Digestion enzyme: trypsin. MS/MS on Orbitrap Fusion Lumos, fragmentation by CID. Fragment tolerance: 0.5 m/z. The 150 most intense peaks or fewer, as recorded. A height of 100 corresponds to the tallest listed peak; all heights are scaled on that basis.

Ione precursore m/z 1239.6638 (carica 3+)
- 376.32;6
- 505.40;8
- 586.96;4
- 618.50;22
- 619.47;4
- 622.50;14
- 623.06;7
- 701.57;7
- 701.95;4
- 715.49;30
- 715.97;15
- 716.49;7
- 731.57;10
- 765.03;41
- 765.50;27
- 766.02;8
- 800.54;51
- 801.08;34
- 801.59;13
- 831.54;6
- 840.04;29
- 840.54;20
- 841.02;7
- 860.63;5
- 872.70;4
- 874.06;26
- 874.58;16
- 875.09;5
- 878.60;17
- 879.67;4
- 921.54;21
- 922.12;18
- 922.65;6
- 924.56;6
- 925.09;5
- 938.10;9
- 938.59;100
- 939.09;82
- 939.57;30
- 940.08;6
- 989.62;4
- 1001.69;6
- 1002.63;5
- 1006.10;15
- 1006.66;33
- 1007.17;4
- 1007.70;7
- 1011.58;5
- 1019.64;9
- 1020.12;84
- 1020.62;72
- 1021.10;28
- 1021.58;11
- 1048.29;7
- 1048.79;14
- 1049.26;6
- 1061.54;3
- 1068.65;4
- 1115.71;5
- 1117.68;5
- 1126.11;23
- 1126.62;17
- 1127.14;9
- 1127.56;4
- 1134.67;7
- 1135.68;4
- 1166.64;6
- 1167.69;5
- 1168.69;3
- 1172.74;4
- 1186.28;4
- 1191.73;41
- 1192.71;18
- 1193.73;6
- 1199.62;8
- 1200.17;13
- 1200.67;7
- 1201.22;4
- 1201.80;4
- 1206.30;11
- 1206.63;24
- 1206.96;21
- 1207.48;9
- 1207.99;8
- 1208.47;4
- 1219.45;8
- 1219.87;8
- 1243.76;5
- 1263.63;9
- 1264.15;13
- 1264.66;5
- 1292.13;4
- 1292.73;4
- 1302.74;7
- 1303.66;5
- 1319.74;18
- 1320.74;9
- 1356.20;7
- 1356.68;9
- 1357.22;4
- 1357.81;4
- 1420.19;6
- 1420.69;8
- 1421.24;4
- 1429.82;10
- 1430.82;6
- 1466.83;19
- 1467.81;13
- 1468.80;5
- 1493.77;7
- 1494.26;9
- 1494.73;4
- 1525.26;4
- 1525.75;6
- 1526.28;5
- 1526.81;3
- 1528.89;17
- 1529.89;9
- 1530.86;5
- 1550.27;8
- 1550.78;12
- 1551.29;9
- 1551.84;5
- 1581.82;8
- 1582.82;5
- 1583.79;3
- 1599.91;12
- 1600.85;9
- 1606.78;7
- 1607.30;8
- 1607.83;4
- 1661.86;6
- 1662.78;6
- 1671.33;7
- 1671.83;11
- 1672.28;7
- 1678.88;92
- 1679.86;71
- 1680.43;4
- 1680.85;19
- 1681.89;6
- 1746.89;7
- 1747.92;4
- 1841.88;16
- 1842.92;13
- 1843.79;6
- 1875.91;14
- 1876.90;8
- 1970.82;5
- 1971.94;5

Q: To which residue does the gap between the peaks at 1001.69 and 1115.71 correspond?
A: Here the gap is 114.02, a match for asparagine (N) with its residue mass of 114.04.

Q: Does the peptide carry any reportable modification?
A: Yes, the peptide bears a TMT 6/10/11-plex tag on the N-terminus, a TMT 6/10/11-plex tag on K3 and a TMT 6/10/11-plex tag on K26.

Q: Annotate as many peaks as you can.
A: 376.32 is y1 | 505.40 is y2 | 618.50 is y3 | 619.47 is y3 iso1 | 622.50 is b8++ | 715.49 is b9++ | 731.57 is y4 | 765.03 is b10++ | 800.54 is b11++ | 840.04 is y12++ | 860.63 is y5-H2O | 872.70 is b4 | 874.06 is b12++ | 878.60 is y5 | 879.67 is y5 iso1 | 921.54 is y13++ | 938.59 is b13++ | 989.62 is y6-NH3 | 1001.69 is b5 | 1002.63 is b5 iso1 | 1006.66 is y6 | 1020.12 is b14++ | 1068.65 is b15++ | 1115.71 is b6 | 1126.11 is b16++ | 1134.67 is y7 | 1135.68 is y7 iso1 | 1172.74 is b7 | 1191.73 is y8 | 1192.71 is y8 iso1 | 1199.62 is b17++ | 1243.76 is b8 | 1263.63 is b18++ | 1302.74 is y9-NH3 | 1303.66 is y9-NH3 iso1 | 1319.74 is y9 | 1320.74 is y9 iso1 | 1356.68 is b20++ | 1420.69 is b21++ | 1429.82 is b9 | 1430.82 is b9 iso1 | 1466.83 is y10 | 1467.81 is y10 iso1 | 1493.77 is b22++ | 1528.89 is b10 | 1529.89 is b10 iso1 | 1550.78 is b23++ | 1581.82 is y11 | 1582.82 is y11 iso1 | 1599.91 is b11 | 1600.85 is b11 iso1 | 1671.83 is b25++ | 1678.88 is y12 | 1679.86 is y12 iso1 | 1841.88 is y13 | 1842.92 is y13 iso1

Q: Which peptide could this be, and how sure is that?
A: [TMT6plex]-SVK[TMT6plex]VENGAWVAFEYPDFQGQQFILEK[TMT6plex], probability 99%